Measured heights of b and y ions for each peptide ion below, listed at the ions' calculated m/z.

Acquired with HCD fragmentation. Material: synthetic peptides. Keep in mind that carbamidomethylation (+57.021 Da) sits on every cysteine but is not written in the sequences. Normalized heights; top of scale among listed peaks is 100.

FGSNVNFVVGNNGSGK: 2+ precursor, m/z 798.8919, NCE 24
147.113	2	y1
204.134	8	y2
205.097	7	b2
291.166	4	y3
292.129	5	b3
348.188	8	y4
406.172	15	b4
462.231	10	y5
505.241	34	b5
576.274	10	y6
619.283	12	b6
633.295	100	y7
653.331	2	y13 2+
696.847	5	y14 2+
725.358	3	y15 2+
732.363	95	y8
766.352	16	b7
831.432	74	y9
865.420	16	b8
964.489	15	b9
978.500	47	y10
1021.510	1	b10
1092.543	100	y11
1191.612	16	y12
1249.596	1	b12
1305.655	4	y13
1306.617	1	b13
1392.687	2	y14
1393.650	1	b14
1449.708	2	y15

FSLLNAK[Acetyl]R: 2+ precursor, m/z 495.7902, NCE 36
175.119	22	y1
235.108	25	b2
322.198	1	y5 2+
345.224	8	y2
348.192	4	b3
416.262	21	y3
530.305	100	y4
643.389	94	y5
756.473	52	y6
843.505	46	y7

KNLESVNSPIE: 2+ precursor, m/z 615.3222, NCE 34
148.060	73	y1
243.145	9	b2
261.145	27	y2
336.190	3	b6 2+
356.229	13	b3
358.197	100	y3
393.211	9	b7 2+
436.727	35	b8 2+
445.229	20	y4
485.272	25	b4
541.796	2	b10 2+
572.304	25	b5
671.372	47	b6
785.415	35	b7
872.447	77	b8
969.500	5	b9
1082.584	9	b10

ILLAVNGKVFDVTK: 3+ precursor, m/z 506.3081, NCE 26
147.113	3	y1
227.175	33	b2
248.160	5	y2
340.259	5	b3
347.229	4	y3
411.297	4	b4
462.256	6	y4
504.280	14	y9 2+
510.365	3	b5
553.814	25	y10 2+
589.332	24	y11 2+
609.324	17	y5
645.874	100	y12 2+
702.417	29	y13 2+
708.393	17	y6
1007.552	16	y9
1106.620	5	y10
1177.658	2	y11

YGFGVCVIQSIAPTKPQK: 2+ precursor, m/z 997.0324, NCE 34
147.113	7	y1
275.171	5	y2
368.160	8	b3
372.224	100	y3
425.182	23	b4
500.319	19	y4
524.250	18	b5
601.367	6	y5
684.281	10	b6
698.420	93	y6
735.411	5	y13 2+
769.457	53	y7
783.349	6	b7
813.456	6	y15 2+
882.541	12	y8
896.433	6	b8
969.573	38	y9
1097.631	26	y10
1210.715	41	y11
1309.784	20	y12
1469.814	32	y13